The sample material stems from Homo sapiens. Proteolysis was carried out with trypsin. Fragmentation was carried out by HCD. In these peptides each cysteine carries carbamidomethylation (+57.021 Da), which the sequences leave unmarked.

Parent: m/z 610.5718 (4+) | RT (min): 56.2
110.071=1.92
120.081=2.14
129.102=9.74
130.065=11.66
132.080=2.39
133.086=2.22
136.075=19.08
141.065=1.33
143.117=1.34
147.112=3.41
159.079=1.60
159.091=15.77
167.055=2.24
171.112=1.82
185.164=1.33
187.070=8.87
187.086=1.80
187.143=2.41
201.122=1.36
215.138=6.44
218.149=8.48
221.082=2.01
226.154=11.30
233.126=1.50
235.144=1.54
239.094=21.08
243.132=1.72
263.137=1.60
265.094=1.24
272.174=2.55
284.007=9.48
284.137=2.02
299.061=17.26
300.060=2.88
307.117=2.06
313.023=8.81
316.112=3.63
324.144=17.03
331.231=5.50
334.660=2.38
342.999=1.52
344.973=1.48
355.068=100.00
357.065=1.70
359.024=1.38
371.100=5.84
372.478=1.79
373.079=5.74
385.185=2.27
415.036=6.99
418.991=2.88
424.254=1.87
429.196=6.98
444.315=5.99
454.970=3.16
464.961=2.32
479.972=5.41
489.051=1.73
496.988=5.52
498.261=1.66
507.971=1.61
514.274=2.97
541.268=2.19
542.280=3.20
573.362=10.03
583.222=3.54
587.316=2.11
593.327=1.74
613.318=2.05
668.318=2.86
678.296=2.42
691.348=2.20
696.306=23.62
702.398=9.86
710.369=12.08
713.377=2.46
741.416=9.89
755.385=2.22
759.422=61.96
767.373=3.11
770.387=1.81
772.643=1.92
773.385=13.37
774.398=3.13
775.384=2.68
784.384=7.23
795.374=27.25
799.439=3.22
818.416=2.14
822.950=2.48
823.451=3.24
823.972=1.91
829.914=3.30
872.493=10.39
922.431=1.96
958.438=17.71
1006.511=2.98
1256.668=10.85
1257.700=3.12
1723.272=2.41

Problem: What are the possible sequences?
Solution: WHSDGIVYPKPTWLGEELLAK (prob. 0.99)

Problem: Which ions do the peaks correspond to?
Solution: 110.071: immonium H, 129.102: y1-H2O, 136.075: immonium Y, 143.117: internal GI-CO, 147.112: y1, 159.091: immonium W, 171.112: internal GI, 187.070: internal GE, 201.122: y2-NH3, 215.138: internal EL-CO, 218.149: y2, 226.154: internal PK, 235.144: internal VY-CO, 243.132: internal EL, 263.137: internal VY, 316.112: internal GEE, 324.144: b2, 331.231: y3, 385.185: internal PTW, 424.254: internal PKPT, 429.196: internal LGEE, 444.315: y4, 573.362: y5, 583.222: b5, 678.296: b6-H2O, 691.348: b12^2, 696.306: b6, 702.398: y6, 741.416: y13^2, 759.422: y7, 775.384: b13-H2O^2, 784.384: b13^2, 795.374: b7, 822.950: y14^2, 823.451: y14^2 13C, 958.438: b8

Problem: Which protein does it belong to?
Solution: Probable tRNA (uracil-O(2)-)-methyltransferase (TRMT44, Q8IYL2), residues 257 to 277.